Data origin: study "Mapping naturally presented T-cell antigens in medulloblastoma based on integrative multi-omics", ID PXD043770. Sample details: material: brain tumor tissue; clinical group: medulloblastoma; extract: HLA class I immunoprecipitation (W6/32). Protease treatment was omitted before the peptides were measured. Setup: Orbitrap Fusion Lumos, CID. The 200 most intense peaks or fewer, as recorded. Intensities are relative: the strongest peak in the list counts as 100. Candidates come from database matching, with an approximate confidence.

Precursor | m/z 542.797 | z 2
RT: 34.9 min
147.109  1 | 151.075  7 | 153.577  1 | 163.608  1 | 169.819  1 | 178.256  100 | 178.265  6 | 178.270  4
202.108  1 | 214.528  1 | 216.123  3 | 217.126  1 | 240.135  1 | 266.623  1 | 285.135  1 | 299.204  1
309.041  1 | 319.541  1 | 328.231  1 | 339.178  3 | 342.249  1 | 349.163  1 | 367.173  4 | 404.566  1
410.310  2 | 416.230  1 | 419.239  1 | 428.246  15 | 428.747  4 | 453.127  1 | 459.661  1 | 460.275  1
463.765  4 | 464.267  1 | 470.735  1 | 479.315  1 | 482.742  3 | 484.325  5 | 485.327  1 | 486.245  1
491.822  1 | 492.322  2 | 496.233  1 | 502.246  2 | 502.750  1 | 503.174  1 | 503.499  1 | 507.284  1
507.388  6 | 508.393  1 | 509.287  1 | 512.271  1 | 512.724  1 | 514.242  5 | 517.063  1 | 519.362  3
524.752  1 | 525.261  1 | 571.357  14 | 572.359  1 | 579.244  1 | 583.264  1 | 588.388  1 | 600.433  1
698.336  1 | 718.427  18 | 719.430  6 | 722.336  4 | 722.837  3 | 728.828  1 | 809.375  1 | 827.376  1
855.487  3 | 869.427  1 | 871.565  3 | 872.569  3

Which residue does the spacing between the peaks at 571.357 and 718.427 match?
That is a gap of 147.070, so it matches phenylalanine (F) (residue mass 147.068).

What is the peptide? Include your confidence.
ASAHFSPVLR [0.99]

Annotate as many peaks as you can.
y4 484.325, y5 571.357, y6 718.427, y7 855.487, y7++ 428.246, y8++ 463.765, y9++ 507.284, b4 367.173, b5 514.242, y7-H2O++ 419.239, b4-H2O 349.163, b5-H2O 496.233, b6-H2O 583.264, a4 339.178, a5 486.245, y7++ 13C 428.747, y8++ 13C 464.267, y4 13C 485.327, y5 13C 572.359, y6 13C 719.430

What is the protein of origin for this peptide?
Telomere length regulation protein TEL2 homolog (TELO2, Q9Y4R8), residues 55 to 64.